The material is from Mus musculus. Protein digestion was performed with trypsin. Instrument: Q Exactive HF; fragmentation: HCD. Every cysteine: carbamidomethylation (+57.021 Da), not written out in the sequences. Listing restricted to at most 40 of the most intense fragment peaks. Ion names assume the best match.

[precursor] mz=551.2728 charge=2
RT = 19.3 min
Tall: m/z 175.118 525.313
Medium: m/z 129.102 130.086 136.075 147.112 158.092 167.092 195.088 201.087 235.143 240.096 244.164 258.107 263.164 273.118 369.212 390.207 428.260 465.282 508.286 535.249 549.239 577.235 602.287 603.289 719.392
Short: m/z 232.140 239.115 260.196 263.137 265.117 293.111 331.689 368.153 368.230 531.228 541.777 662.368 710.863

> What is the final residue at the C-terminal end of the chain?
Arginine, written R.

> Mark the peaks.
y1 +R (175.118), y2 +G (232.140), y4 +PV (428.260), y5 +P (525.313), y6 +H (662.368), y6++ (331.689), y7 +G (719.392), b6 (577.235), y1-NH3 (158.092), y5-NH3 (508.286), a6 (549.239), GH-CO internal (167.092), GH internal (195.088), AE internal (201.087), AEG-H2O internal (240.096), AEG internal (258.107)

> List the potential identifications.
[Gln->pyro-Glu]-QAAEGHPPVGR
Match confidence: 99%

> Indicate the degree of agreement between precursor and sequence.
The error is -4.8 ppm relative to the theoretical m/z of 551.2754.

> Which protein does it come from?
Cohesin subunit SA-3 (Stag3, O70576), residues 559 to 569.